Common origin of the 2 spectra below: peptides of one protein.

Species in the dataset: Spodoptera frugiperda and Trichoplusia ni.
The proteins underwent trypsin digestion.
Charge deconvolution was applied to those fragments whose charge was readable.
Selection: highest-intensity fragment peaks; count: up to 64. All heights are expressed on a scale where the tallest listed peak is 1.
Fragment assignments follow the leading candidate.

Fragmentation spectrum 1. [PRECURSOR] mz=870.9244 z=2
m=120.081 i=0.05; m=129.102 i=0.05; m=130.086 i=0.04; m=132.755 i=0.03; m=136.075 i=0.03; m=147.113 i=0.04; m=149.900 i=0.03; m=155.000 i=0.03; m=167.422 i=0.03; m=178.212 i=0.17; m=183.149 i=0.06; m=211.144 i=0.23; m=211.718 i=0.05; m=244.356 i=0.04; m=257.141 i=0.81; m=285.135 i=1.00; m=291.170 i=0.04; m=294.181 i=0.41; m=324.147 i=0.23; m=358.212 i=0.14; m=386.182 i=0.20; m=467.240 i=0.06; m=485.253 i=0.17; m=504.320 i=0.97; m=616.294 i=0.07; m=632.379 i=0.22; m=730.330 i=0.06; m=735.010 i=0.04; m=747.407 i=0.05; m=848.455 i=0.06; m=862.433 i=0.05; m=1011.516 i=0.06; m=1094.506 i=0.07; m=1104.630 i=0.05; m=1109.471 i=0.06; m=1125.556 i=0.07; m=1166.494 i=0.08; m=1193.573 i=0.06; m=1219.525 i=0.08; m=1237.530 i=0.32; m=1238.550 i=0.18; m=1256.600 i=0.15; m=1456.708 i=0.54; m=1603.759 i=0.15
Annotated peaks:
  147.113 y1
  294.181 y2
  504.320 y4
  632.379 y6
  747.407 y7
  848.455 y8
  1011.516 y9
  1125.556 y10
  1256.600 y11
  1456.708 y13
  285.135 b2
  386.182 b3
  485.253 b4
  616.294 b5
  730.330 b6
  1109.471 b9
  1166.494 b10
  1237.530 b11
  129.102 y1-H2O
  130.086 y1-NH3
  467.240 b4-H2O
  1219.525 b11-H2O
  257.141 a2
  183.149 int. PL-CO
  211.144 int. PL
  358.212 int. PLF
  120.081 F immonium
  136.075 Y immonium
Proposed sequence: HFTVMNYTDGAPLFK (prob. 99%)

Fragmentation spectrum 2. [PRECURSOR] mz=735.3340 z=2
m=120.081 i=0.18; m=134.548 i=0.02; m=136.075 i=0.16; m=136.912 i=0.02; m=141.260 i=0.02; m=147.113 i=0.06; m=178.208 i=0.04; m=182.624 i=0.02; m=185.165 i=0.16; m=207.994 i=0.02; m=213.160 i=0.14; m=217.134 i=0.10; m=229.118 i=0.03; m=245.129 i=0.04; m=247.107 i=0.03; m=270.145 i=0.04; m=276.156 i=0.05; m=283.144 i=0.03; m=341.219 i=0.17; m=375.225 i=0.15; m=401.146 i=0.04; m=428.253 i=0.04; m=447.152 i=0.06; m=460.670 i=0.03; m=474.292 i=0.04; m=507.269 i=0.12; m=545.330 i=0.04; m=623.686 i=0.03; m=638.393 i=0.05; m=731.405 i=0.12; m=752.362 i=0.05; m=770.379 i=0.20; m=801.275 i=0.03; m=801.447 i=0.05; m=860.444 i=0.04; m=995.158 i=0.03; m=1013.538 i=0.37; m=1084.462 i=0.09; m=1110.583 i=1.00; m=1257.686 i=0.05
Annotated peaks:
  147.113 y1
  276.156 y2
  375.225 y3
  474.292 y4
  545.330 y5
  731.405 y6
  860.444 y7
  447.152 b4
  247.107 a2
  136.075 Y immonium
Proposed sequence: [Gln->pyro-Glu]-QYGDYEWAVVEK (prob. 99%)

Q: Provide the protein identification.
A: Tubulin--tyrosine ligase-like protein 12 (LOC113504841, A0A7E5WS43, Trichoplusia ni).

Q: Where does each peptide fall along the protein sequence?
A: HFTVMNYTDGAPLFK (483-497), QYGDYEWAVVEK (510-521).

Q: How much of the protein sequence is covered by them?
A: They account for 27 of the protein's 614 residues (4%).